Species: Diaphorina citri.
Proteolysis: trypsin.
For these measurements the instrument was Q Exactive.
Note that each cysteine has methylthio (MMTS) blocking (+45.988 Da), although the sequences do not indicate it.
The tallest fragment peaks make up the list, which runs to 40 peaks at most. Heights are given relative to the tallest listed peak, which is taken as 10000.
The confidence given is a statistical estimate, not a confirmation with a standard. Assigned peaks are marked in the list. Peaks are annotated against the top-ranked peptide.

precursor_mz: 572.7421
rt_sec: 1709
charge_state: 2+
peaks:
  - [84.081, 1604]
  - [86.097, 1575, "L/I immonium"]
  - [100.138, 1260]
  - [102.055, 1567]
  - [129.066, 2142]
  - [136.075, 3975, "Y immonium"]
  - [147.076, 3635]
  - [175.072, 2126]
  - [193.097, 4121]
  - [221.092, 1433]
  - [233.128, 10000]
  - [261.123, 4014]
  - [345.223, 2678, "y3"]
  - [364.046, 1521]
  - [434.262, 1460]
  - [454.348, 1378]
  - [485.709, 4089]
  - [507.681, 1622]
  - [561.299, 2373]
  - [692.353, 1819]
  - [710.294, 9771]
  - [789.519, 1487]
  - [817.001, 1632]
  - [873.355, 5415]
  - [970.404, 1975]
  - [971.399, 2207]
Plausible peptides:
1) QCPCYLAVR (confidence 60%)
2) something unlisted (confidence 40%)
Measured neutral mass: 1143.470 Da